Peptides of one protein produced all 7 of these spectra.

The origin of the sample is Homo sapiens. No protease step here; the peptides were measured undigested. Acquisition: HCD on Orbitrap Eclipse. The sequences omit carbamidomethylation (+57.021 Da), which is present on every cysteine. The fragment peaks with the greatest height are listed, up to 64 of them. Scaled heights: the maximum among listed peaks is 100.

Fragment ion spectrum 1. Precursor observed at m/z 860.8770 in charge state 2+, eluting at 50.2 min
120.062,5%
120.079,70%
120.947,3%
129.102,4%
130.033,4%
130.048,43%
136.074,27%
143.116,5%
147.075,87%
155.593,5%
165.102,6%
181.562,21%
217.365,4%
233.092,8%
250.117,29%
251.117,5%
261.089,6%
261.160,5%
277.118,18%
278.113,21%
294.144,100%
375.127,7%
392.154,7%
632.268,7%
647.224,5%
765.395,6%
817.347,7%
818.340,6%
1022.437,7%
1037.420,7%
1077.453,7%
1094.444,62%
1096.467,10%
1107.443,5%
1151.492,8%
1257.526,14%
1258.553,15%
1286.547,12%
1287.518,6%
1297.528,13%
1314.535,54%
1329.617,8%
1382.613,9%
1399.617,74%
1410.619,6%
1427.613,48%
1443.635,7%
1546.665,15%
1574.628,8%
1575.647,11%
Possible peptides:
1. NYNAGDRSTDYGIFQ - secure, 99%
Matched peaks: 120.079 [Imm-F] | 130.048 [y1-NH3] | 136.074 [Imm-Y] | 147.075 [y1] | 250.117 [a2] | 261.089 [b2-NH3] | 261.160 [int(IF)] | 277.118 [y2-NH3] | 278.113 [b2] | 294.144 [y2] | 375.127 [b3-NH3] | 392.154 [b3] | 1094.444 [b10] | 1257.526 [b11] | 1258.553 [y11] | 1297.528 [b12-NH3] | 1314.535 [b12] | 1329.617 [y12] | 1399.617 [a13] | 1410.619 [b13-NH3] | 1427.613 [b13] | 1443.635 [y13]

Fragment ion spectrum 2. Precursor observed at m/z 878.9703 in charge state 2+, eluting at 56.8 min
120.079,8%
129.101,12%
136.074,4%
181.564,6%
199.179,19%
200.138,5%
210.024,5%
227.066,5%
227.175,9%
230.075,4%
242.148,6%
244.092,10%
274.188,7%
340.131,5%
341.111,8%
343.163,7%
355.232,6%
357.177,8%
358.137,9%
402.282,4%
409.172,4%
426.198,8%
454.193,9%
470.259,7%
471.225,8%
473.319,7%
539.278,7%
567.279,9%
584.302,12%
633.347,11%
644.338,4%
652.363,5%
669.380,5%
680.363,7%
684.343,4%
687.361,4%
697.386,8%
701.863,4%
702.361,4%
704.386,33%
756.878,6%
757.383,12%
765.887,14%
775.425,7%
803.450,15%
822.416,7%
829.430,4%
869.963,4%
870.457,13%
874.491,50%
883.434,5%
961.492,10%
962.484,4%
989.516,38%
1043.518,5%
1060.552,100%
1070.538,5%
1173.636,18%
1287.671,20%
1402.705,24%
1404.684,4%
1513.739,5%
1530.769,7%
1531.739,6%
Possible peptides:
1. LLQDNIADAVACAKRV - secure, 99%
Matched peaks: 199.179 [a2] | 200.138 [int(AK)] | 227.175 [b2] | 230.075 [int(DN)] | 242.148 [int(LQ)] | 244.092 [int(QD)] | 274.188 [y2] | 343.163 [int(DNI)] | 355.232 [b3] | 357.177 [int(LQD)] | 358.137 [int(QDN)] | 402.282 [y3] | 470.259 [b4] | 473.319 [y4] | 567.279 [b5-NH3] | 584.302 [b5] | 633.347 [y5] | 644.338 [y12^2+] | 680.363 [b6-NH3] | 687.361 [y6-NH3] | 697.386 [b6] | 701.863 [y13^2+] | 702.361 [y13^2+ M+1] | 704.386 [y6] | 756.878 [y14-H2O^2+] | 765.887 [y14^2+] | 803.450 [y7] | 869.963 [precursor-H2O^2+] | 870.457 [precursor-NH3^2+] | 874.491 [y8] | 989.516 [y9] | 1043.518 [y10-NH3] | 1060.552 [y10] | 1173.636 [y11] | 1287.671 [y12] | 1402.705 [y13] | 1513.739 [y14-NH3] | 1530.769 [y14]

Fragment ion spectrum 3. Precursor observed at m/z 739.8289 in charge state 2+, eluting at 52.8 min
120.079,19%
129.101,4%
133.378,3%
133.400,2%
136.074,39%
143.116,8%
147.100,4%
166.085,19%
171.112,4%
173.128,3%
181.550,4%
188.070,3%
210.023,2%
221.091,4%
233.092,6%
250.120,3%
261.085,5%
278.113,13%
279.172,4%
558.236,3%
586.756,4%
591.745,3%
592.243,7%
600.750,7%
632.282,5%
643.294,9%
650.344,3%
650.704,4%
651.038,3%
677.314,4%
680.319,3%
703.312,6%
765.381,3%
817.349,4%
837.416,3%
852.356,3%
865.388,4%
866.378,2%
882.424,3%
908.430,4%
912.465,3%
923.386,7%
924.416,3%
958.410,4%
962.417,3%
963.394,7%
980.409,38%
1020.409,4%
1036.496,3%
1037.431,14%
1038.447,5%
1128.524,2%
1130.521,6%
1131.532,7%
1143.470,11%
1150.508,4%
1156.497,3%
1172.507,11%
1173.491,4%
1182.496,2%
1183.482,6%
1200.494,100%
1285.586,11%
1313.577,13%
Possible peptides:
1. YNAGDRSTDYGIF - secure, 99%
Matched peaks: 120.079 [Imm-F] | 136.074 [Imm-Y] | 143.116 [int(GI-CO)] | 166.085 [y1] | 171.112 [int(GI)] | 221.091 [int(YG)] | 250.120 [a2] | 261.085 [b2-NH3] | 278.113 [b2] | 279.172 [y2] | 591.745 [b11-H2O^2+] | 592.243 [b11-NH3^2+] | 600.750 [b11^2+] | 865.388 [b8] | 963.394 [b9-NH3] | 980.409 [b9] | 1130.521 [y10] | 1131.532 [y10 M+1] | 1143.470 [b10] | 1182.496 [b11-H2O] | 1183.482 [b11-NH3] | 1200.494 [b11] | 1285.586 [a12] | 1313.577 [b12]

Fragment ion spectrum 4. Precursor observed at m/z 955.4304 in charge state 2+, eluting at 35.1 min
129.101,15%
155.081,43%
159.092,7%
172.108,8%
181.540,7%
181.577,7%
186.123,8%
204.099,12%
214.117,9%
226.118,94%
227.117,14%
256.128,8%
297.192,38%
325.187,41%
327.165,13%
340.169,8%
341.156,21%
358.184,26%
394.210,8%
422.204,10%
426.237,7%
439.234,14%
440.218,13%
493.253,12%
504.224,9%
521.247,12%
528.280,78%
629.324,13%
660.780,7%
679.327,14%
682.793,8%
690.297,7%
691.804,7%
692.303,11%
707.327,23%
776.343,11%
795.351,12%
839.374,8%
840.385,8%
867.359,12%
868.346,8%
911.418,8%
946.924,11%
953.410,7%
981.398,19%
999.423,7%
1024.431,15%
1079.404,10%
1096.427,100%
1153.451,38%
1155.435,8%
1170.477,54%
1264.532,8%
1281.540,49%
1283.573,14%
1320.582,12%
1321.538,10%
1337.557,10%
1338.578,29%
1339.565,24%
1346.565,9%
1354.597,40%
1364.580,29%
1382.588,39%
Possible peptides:
1. NSRYWCNDGKTPGAVNA - secure, 99%
Matched peaks: 155.081 [int(PG)] | 159.092 [Imm-W] | 186.123 [int(GK)] | 204.099 [y2] | 214.117 [int(VN)] | 226.118 [int(PGA)] | 256.128 [int(TPG)] | 325.187 [int(PGAV)] | 327.165 [int(TPGA)] | 340.169 [b3-H2O] | 341.156 [b3-NH3] | 358.184 [b3] | 439.234 [int(PGAVN)] | 493.253 [a4] | 504.224 [b4-NH3] | 521.247 [b4] | 528.280 [y6] | 629.324 [y7] | 679.327 [a5] | 682.793 [b11-H2O^2+] | 690.297 [b5-NH3] | 691.804 [b11^2+] | 692.303 [b11^2+ M+1] | 707.327 [b5] | 795.351 [b14-H2O^2+] | 867.359 [b6] | 946.924 [precursor-NH3^2+] | 953.410 [a7] | 981.398 [b7] | 1079.404 [b8-NH3] | 1096.427 [b8] | 1153.451 [b9] | 1264.532 [b10-NH3] | 1281.540 [b10] | 1354.597 [a11] | 1364.580 [b11-H2O] | 1382.588 [b11]

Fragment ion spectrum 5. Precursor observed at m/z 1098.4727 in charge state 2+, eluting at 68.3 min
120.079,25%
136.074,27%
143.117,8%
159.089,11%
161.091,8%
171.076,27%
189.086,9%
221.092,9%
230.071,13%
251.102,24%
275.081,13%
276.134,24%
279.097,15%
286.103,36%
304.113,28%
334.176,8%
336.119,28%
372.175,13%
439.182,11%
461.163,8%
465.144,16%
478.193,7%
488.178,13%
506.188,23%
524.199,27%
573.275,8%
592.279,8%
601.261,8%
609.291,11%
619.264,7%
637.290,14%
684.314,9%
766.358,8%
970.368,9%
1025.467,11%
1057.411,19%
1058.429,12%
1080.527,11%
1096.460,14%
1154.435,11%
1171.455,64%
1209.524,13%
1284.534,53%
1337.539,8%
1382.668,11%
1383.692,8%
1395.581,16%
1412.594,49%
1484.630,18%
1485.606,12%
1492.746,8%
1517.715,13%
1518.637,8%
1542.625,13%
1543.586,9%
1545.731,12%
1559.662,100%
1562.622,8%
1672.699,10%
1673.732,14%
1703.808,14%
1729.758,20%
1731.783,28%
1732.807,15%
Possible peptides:
1. STDYGIFQINSRYWCNDG - secure, 99%
Matched peaks: 120.079 [Imm-F] | 136.074 [Imm-Y] | 159.089 [Imm-W] | 161.091 [a2] | 171.076 [b2-H2O] | 189.086 [b2] | 221.092 [int(YG)] | 251.102 [int(DY-CO)] | 275.081 [int(CN)] | 276.134 [int(FQ)] | 279.097 [int(DY)] | 286.103 [b3-H2O] | 304.113 [b3] | 334.176 [int(YGI)] | 336.119 [int(DYG)] | 465.144 [y4] | 506.188 [b5-H2O] | 524.199 [b5] | 619.264 [b6-H2O] | 637.290 [b6] | 970.368 [y7] | 1057.411 [y8] | 1154.435 [y9-NH3] | 1171.455 [y9] | 1209.524 [b11-NH3] | 1284.534 [y10] | 1382.668 [b12] | 1395.581 [y11-NH3] | 1412.594 [y11] | 1542.625 [y12-NH3] | 1545.731 [b13] | 1559.662 [y12] | 1703.808 [a14] | 1729.758 [y14] | 1731.783 [b14]

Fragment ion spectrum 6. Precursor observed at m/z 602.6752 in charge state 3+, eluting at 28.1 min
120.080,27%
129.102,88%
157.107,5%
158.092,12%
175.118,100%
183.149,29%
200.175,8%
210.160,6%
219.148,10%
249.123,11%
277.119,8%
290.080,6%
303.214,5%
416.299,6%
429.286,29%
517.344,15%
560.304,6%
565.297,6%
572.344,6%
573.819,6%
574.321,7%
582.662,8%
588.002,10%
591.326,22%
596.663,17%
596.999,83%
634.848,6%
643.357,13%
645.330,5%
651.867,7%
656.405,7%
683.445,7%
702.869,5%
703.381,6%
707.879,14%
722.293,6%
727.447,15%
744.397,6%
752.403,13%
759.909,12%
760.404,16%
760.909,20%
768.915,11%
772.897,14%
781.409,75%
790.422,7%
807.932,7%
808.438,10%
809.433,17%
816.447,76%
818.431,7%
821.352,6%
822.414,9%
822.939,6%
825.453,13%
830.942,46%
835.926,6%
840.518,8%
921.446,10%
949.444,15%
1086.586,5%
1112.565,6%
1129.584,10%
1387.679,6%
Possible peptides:
1. KVFERCELARTLKR - secure, 99%
Matched peaks: 120.080 [Imm-F] | 157.107 [y1-H2O] | 158.092 [y1-NH3] | 175.118 [y1] | 200.175 [a2] | 210.160 [b2-H2O] | 290.080 [int(CE)] | 303.214 [y2] | 416.299 [y3] | 429.286 [y7^2+] | 517.344 [y4] | 565.297 [y9-NH3^2+] | 573.819 [y9^2+] | 574.321 [y9^2+ M+1] | 596.663 [precursor-H2O^3+] | 596.999 [precursor-NH3^3+] | 643.357 [b5-NH3] | 645.330 [b10^2+] | 651.867 [y10^2+] | 656.405 [y5-NH3] | 707.879 [y11-NH3^2+] | 727.447 [y6-NH3] | 752.403 [b12^2+] | 781.409 [y12-NH3^2+] | 807.932 [b13-NH3^2+] | 808.438 [b13-NH3^2+ M+1] | 816.447 [b13^2+] | 830.942 [y13-NH3^2+] | 840.518 [y7-NH3] | 949.444 [b7] | 1129.584 [y9-NH3]

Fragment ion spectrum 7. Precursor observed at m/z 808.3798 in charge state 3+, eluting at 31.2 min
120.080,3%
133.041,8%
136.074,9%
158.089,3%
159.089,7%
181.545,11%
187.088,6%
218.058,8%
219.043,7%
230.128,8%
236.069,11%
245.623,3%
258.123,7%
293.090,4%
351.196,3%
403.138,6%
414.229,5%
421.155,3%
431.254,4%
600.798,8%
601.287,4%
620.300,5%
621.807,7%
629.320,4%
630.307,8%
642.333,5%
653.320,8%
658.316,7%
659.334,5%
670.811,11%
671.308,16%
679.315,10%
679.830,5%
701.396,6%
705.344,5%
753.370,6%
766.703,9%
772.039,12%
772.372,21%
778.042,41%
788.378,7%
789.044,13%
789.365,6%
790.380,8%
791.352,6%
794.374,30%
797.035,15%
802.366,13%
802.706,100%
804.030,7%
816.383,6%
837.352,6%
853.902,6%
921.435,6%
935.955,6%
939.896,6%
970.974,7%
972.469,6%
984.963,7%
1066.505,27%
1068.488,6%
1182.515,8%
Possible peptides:
1. AWRNRCQNRDVRQYVQGCG - secure, 99%
Matched peaks: 136.074 [Imm-Y] | 159.089 [Imm-W] | 218.058 [y2-H2O] | 230.128 [a2] | 236.069 [y2] | 258.123 [b2] | 293.090 [y3] | 403.138 [y4-H2O] | 414.229 [b3] | 421.155 [y4] | 621.807 [b9^2+] | 670.811 [b10-NH3^2+] | 671.308 [b10-NH3^2+ M+1] | 679.315 [b10^2+] | 790.380 [y13^2+] | 802.366 [precursor-H2O^3+] | 802.706 [precursor-NH3^3+] | 972.469 [b7] | 1066.505 [y9] | 1068.488 [b8-H2O]

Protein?
Lysozyme C (LYZ, P61626).

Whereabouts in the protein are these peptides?
KVFERCELARTLKR (19-32), NYNAGDRSTDYGIFQ (62-76), YNAGDRSTDYGIF (63-75), STDYGIFQINSRYWCNDG (69-86), NSRYWCNDGKTPGAVNA (78-94), LLQDNIADAVACAKRV (102-117), AWRNRCQNRDVRQYVQGCG (129-147).

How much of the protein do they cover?
82 of 148 residues covered (55%).